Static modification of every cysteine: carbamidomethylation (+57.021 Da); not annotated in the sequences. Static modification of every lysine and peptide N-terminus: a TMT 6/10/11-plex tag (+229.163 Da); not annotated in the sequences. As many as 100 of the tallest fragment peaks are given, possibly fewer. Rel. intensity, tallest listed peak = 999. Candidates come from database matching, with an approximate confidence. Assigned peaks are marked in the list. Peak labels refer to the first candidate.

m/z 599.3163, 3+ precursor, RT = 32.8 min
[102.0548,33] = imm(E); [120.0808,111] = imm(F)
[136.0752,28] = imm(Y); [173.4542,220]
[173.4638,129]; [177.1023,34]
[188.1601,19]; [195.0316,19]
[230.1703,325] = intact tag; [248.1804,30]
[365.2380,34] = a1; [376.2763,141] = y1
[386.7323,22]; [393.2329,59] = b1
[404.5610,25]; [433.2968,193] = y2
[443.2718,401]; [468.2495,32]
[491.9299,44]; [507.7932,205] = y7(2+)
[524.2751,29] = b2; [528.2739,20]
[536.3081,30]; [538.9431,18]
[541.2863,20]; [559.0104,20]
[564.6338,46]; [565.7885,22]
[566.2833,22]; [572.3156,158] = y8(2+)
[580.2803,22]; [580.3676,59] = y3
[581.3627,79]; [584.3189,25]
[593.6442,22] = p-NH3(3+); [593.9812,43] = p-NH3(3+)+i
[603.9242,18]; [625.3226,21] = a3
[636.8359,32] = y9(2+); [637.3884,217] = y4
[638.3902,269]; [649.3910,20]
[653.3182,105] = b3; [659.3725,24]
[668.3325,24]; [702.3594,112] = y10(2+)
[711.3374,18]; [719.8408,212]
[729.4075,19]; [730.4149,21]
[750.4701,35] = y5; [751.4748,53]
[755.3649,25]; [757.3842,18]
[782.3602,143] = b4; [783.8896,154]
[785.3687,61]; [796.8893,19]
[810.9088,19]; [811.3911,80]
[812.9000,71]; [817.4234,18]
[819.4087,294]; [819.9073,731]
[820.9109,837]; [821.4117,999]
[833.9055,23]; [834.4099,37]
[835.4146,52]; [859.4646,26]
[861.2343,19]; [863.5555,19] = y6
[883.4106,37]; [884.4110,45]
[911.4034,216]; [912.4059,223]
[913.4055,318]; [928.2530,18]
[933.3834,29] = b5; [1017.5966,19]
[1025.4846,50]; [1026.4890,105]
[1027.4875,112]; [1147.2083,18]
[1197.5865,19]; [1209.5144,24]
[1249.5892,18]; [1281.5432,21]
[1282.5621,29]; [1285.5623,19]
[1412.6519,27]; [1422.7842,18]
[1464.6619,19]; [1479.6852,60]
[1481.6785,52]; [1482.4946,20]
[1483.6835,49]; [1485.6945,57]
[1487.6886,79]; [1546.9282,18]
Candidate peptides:
1. YMEEEILGFGK, carrying a sodium ion in place of a proton (+21.982 Da) at an undetermined site, 90%
Protein match: Acrosin-binding protein (ACRBP, Q8NEB7)
Precursor neutral mass: 1794.927 Da

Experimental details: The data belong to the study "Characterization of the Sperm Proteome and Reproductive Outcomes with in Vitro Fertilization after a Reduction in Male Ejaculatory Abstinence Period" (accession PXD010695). Organism: Homo sapiens. Experimental condition: material: sperm from semen; clinical group: normal. Digestion enzyme: trypsin. Spectra were acquired by HCD fragmentation; the instrument was Orbitrap Fusion.